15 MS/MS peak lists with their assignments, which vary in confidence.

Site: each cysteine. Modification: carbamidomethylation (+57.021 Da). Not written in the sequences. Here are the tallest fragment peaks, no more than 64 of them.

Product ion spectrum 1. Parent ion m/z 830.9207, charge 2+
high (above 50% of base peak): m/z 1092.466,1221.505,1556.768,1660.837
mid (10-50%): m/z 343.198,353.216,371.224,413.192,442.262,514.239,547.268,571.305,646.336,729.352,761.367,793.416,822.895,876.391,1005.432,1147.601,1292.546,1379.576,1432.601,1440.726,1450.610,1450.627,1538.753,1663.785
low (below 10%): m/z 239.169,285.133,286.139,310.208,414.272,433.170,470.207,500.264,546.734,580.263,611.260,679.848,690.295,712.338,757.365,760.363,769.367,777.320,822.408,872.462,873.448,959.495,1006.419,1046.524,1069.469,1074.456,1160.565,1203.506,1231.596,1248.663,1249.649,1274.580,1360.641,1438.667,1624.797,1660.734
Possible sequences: {"FHQTPSAVGFNSIQK": 0.90}
Peak identities:
285.13 → b2+
371.22 → y3-NH3+
413.19 → b3+
514.24 → b4+
679.85 → y13-H2O++
769.37 → b7+
793.42 → y7+
822.41 → precursor-NH3++
1147.60 → y11+
1248.66 → y12+
1660.84 → precursor+

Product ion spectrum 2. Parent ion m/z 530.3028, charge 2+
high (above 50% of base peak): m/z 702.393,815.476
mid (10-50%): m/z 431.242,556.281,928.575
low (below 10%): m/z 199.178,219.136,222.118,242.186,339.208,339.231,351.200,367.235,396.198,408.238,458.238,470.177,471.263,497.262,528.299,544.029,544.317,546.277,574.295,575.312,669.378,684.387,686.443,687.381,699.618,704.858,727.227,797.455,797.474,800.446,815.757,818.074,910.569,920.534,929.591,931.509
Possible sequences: {"MLIGTIFHK": 0.99}
Peak identities:
408.24 → y7++
431.24 → y3+
544.32 → y4+
684.39 → y6-H2O+
702.39 → y6+
797.47 → y7-H2O+
815.48 → y7+
928.58 → y8+

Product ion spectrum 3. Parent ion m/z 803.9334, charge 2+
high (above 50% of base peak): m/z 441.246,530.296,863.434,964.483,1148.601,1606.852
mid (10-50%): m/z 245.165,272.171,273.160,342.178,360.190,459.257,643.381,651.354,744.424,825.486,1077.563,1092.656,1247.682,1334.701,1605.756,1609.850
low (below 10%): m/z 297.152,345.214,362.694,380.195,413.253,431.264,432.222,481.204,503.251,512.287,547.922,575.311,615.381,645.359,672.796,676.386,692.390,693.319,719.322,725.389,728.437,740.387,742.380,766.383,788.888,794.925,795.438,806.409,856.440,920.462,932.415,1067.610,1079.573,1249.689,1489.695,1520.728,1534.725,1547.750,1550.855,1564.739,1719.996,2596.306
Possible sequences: {"AARLKFDFQAQSPK": 0.60}
Peak identities:
441.25 → y4-H2O+
459.26 → y4+
512.29 → y5-H2O+
530.30 → y5+
794.93 → precursor-H2O++
795.44 → precursor-NH3++
920.46 → y8+
1077.56 → b9+
1148.60 → b10+

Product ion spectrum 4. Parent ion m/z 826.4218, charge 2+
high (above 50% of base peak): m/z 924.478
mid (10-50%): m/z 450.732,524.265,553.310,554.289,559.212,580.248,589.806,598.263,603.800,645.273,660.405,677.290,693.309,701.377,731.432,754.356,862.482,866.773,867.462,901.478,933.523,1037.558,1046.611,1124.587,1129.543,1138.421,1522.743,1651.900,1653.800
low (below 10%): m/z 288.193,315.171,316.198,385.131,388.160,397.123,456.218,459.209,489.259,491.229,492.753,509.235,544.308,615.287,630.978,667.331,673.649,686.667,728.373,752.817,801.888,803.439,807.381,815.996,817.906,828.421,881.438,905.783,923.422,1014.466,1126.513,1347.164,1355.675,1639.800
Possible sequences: {"LNWNSLGISDYITR": 0.90}
Peak identities:
388.16 → WNS internal
554.29 → y10-NH3++
598.26 → b5-NH3+
615.29 → b5+
667.33 → y5+
728.37 → b6+
817.91 → precursor-NH3++
867.46 → y7+
881.44 → b8-NH3+
924.48 → y8+
1037.56 → y9+
1124.59 → y10+

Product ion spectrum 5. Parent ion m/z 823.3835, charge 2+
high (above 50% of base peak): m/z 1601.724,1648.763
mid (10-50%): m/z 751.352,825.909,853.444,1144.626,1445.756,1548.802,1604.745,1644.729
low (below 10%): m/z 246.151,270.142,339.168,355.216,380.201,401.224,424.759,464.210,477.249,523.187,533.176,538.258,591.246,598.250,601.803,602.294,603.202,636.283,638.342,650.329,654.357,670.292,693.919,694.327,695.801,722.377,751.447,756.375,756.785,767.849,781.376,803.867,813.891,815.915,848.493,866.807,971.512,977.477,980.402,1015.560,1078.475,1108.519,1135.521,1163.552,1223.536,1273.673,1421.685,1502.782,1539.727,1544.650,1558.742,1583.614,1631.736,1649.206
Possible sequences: {"SHVVDMIEVTCEAR": 0.90}
Peak identities:
636.28 → y5+
977.48 → y8+
1108.52 → y9+
1223.54 → y10+
1421.69 → y12+
1558.74 → y13+

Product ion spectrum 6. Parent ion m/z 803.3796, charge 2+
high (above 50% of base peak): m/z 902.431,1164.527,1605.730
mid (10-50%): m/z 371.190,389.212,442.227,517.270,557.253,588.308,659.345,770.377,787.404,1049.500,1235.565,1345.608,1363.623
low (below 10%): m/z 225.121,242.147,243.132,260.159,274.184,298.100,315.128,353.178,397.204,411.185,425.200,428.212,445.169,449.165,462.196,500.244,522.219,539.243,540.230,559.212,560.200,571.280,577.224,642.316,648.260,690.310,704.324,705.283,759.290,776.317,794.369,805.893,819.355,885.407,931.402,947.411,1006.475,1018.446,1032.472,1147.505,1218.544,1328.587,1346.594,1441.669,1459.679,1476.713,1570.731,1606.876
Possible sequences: {"(ac)-SLQADFDQAAQDVR": 0.99}
Peak identities:
225.12 → b2-H2O+
242.15 → LQ internal
243.13 → b2+
274.18 → y2+
315.13 → QAD internal
353.18 → b3-H2O+
371.19 → b3+
389.21 → y3+
425.20 → b4-NH3+
428.21 → LQAD internal
442.23 → b4+
449.17 → ADFD internal
462.20 → QADF internal
500.24 → y4-NH3+
517.27 → y4+
539.24 → b5-H2O+
540.23 → b5-NH3+
557.25 → b5+
571.28 → y5-NH3+
588.31 → y5+
642.32 → y6-NH3+
659.35 → y6+
704.32 → b6+
770.38 → y7-NH3+
787.40 → y7+
794.37 → precursor-H2O++
819.36 → b7+
885.41 → y8-NH3+
902.43 → y8+
947.41 → b8+
1018.45 → b9+
1032.47 → y9-NH3+
1049.50 → y9+
1147.51 → y10-NH3+
1164.53 → y10+
1218.54 → y11-NH3+
1235.57 → y11+
1345.61 → y12-H2O+
1346.59 → y12-NH3+
1363.62 → y12+
1459.68 → y13-NH3+
1476.71 → y13+

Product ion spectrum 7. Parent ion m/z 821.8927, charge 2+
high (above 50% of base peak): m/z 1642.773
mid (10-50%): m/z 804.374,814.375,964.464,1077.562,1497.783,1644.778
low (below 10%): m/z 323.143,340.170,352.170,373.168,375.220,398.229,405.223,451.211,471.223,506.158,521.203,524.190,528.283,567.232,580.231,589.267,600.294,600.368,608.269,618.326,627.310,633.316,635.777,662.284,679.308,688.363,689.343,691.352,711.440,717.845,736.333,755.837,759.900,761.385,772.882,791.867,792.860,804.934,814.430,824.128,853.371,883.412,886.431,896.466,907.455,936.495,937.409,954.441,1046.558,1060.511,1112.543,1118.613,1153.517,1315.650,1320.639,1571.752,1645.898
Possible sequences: {"AHNQDLGFAGSCLPR": 0.99}
Peak identities:
323.14 → b3+
451.21 → b4+
471.22 → NQDL internal
662.28 → b6-NH3+
679.31 → b6+
689.34 → y6+
717.85 → y13++
736.33 → b7+
883.41 → b8+
907.46 → y8+
937.41 → b9-NH3+
954.44 → b9+
964.46 → y9+
1060.51 → y10-NH3+
1077.56 → y10+
1320.64 → y12+
1571.75 → y14+
1642.77 → precursor+

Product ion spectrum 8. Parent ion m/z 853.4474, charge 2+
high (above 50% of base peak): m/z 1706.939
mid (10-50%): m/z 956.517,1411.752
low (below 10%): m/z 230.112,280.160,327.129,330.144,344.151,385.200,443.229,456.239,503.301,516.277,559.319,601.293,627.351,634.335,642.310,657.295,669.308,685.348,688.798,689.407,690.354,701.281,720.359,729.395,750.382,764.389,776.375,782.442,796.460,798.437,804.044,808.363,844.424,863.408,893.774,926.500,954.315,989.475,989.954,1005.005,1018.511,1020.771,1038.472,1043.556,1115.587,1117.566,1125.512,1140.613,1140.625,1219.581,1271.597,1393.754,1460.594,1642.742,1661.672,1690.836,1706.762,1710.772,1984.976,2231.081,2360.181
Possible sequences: {"FFPSLASPTAQPLSSR": 0.90}
Peak identities:
559.32 → y5+
750.38 → b7+
956.52 → y9+
1043.56 → y10+
1393.75 → y14-H2O+
1411.75 → y14+

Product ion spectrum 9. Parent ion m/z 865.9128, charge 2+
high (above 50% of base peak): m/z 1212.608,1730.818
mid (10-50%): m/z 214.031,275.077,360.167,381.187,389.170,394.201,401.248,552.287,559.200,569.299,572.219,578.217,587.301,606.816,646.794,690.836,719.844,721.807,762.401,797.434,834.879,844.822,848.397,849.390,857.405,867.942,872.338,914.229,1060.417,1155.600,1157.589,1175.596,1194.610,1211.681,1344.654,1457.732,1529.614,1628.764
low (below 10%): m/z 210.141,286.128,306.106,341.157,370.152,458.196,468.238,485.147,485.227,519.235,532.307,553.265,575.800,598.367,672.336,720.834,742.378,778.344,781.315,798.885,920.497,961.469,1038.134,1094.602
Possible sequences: {"CNIMGPGGFPIHTAMK": 0.90}
Peak identities:
275.08 → b2+
360.17 → a3+
370.15 → b3-H2O+
559.20 → b5-NH3+
569.30 → y11-H2O++
587.30 → y5+
606.82 → y12++
672.34 → y13++
797.43 → y7+
857.41 → precursor-NH3++
1155.60 → y11+
1194.61 → y12-H2O+
1212.61 → y12+
1730.82 → precursor+

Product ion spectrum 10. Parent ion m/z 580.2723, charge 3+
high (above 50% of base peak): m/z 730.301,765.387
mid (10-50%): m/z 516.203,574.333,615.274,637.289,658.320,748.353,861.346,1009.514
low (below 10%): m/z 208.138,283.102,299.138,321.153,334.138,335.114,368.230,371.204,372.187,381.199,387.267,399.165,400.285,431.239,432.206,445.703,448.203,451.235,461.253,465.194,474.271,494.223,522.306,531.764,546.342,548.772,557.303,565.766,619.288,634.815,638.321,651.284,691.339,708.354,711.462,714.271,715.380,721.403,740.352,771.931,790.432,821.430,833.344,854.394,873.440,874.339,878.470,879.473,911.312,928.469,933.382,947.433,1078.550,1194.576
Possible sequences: {"REDDVDMLGEEFRK": 0.90}
Peak identities:
299.14 → b5-H2O++
516.20 → b4+
615.27 → b5+
691.34 → y5-NH3+
730.30 → b6+
748.35 → y6-NH3+
765.39 → y6+
833.34 → a7+
861.35 → b7+
878.47 → y7+
1009.51 → y8+

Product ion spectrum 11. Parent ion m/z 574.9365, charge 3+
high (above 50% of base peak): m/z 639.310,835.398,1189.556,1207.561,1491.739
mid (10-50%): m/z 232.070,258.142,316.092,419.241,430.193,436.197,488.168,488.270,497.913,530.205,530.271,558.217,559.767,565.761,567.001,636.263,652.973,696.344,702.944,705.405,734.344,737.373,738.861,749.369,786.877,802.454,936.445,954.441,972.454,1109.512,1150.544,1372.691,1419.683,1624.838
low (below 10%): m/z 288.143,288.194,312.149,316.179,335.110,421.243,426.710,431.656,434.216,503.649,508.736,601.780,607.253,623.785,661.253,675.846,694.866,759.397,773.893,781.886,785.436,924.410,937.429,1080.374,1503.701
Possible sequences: {"CATIAPHHTAEDMLR": 0.99}
Peak identities:
232.07 → b2+
419.24 → y3+
497.91 → y13+++
639.31 → y11++
734.34 → y6+
737.37 → y13-H2O++
781.89 → y14++
835.40 → y7+
954.44 → y8-H2O+
972.45 → y8+
1109.51 → y9+
1189.56 → b11+
1372.69 → y12-H2O+
1491.74 → y13+

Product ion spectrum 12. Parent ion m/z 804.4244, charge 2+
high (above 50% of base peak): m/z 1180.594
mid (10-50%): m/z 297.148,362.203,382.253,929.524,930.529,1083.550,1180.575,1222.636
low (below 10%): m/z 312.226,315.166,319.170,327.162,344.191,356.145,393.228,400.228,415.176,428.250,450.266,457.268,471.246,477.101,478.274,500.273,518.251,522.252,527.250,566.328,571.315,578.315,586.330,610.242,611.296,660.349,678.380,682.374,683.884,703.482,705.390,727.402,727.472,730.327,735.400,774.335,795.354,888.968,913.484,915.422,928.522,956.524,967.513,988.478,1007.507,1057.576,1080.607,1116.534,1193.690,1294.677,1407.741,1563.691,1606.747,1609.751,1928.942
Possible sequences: {"VNTLPEEFNLLYR": 0.90}
Peak identities:
315.17 → b3+
356.15 → PEE internal
428.25 → b4+
1083.55 → y8+
1180.59 → y9+

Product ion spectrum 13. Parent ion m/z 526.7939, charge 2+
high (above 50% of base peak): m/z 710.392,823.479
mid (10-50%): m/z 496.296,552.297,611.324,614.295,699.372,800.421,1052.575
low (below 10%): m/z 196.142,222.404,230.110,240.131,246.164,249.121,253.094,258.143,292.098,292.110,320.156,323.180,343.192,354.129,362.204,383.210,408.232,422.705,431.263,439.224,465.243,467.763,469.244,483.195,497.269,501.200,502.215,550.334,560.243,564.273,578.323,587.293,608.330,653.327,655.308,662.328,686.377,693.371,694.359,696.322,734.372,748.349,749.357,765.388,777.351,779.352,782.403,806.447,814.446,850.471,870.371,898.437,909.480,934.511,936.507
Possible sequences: {"QTLNIAQHK": 0.35}
Peak identities:
230.11 → b2+
343.19 → b3+
439.22 → b4-H2O+
693.37 → y6-NH3+
710.39 → y6+
806.45 → y7-NH3+
823.48 → y7+

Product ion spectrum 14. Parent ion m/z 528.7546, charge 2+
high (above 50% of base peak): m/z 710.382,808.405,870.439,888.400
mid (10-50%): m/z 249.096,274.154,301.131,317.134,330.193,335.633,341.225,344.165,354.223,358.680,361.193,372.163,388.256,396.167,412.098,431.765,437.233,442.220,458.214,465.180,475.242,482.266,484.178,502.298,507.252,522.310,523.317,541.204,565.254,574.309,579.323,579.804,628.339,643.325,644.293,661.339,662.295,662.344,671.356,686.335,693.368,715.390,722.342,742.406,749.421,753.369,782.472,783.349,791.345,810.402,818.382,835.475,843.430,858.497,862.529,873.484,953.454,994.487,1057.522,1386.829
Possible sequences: {"(pyro)-QHFSVGGWR": 0.99}
Peak identities:
249.10 → b2+
301.13 → GGW internal
344.17 → y2-NH3+
361.19 → y2+
372.16 → HFS internal
396.17 → b3+
458.21 → y4-NH3+
465.18 → b4-H2O+
475.24 → y4+
574.31 → y5+
643.33 → y6-H2O+
661.34 → y6+
808.41 → y7+

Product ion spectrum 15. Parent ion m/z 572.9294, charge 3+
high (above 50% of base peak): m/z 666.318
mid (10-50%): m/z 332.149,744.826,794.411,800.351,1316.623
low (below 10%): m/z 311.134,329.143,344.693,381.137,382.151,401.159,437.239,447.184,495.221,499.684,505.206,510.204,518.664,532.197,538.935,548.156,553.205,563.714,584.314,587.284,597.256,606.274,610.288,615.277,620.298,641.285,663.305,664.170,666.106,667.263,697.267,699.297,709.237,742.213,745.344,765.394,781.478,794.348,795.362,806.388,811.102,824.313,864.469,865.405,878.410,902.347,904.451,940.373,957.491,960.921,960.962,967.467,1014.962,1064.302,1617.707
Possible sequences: {"VEGDPDFYKPGSSYR": 0.90}
Peak identities:
329.14 → PGSS internal
401.16 → b4+
495.22 → y4-NH3+
610.29 → y10++
666.32 → y6+
794.41 → y7+
800.35 → y14-H2O++
1316.62 → y11+
1617.71 → y14+

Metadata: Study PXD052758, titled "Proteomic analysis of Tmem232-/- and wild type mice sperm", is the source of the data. The sample derives from Mus musculus. The peptides come from proteins digested with trypsin. Data were collected on timsTOF Pro. Note that fragments of known charge are reported as if singly charged.